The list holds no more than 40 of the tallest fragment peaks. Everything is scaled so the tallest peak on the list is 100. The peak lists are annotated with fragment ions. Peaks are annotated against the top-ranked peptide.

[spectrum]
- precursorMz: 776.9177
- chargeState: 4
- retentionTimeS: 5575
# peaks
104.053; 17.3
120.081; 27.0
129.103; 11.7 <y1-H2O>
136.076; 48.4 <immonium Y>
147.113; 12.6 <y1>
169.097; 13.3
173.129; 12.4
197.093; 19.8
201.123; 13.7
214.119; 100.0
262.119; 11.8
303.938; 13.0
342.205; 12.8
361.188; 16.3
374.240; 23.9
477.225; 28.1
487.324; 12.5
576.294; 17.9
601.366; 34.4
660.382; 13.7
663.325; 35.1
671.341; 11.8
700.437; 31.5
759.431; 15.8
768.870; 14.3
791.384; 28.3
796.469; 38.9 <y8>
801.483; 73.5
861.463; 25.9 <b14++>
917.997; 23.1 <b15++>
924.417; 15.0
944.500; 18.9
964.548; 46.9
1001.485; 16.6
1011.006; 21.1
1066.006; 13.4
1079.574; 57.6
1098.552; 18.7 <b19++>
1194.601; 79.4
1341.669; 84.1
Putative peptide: WLLQHTEYRPQVAVIC[Carbamidomethyl]GSGLGGLTAHLK 60%
Precursor neutral mass: 3103.642 Da

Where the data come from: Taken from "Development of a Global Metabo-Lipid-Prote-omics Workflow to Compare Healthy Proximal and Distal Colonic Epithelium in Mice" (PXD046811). In terms of species, the sample is from Mus musculus. Enzymatic digestion was performed using trypsin. Precursors were fragmented using HCD; instrument: Q Exactive HF-X.